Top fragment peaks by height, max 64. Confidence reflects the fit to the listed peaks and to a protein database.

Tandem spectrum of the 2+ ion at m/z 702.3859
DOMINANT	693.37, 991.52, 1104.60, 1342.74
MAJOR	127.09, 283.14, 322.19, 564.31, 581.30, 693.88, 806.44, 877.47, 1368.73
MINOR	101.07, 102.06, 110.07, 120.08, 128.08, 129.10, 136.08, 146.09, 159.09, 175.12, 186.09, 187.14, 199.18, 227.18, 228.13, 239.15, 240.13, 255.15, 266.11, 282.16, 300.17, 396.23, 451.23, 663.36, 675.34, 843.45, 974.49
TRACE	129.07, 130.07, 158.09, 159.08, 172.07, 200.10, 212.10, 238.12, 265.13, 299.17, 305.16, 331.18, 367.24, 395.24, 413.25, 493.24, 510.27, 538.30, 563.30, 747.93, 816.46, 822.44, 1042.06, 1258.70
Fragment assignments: 101.07 (a1), 102.06 (Imm-E), 120.08 (Imm-F), 158.09 (y1-NH3), 175.12 (y1), 186.09 (int NA), 228.13 (int LN), 282.16 (b2-H2O), 283.14 (b2-NH3), 299.17 (int LNA), 300.17 (b2), 305.16 (y2-NH3), 322.19 (y2), 395.24 (b3-H2O), 396.23 (b3-NH3), 413.25 (b3), 451.23 (y3), 510.27 (b4-NH3), 564.31 (y4), 581.30 (b5-NH3), 675.34 (y5-H2O), 806.44 (y6), 877.47 (y7), 974.49 (y8-NH3), 991.52 (y8), 1104.60 (y9)
First choice: QK[Carbamyl]LNAIELEFR, highly likely
Modifications: carbamylation on K2; Chemical formula: C62H102N18O19; Calculated mass: 1402.7569 Da; Precursor error: +0.3 ppm; Backbone bonds with an ion: 8 of 10; Stretches of unproven order: Q1-K2, I6-E7

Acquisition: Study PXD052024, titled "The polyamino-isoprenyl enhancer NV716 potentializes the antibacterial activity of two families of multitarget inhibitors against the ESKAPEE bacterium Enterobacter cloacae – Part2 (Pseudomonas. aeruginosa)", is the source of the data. Material from Pseudomonas aeruginosa BWHPSA046 was analysed. The sample: strain: PAO1; material: total cell lysate; extract: streptavidin enrichment of desthiobiotin-clicked proteins. enzyme=trypsin. Instrument = Q Exactive Plus. Fragment m/z values are singly charged equivalents where a charge could be assigned, and as recorded otherwise.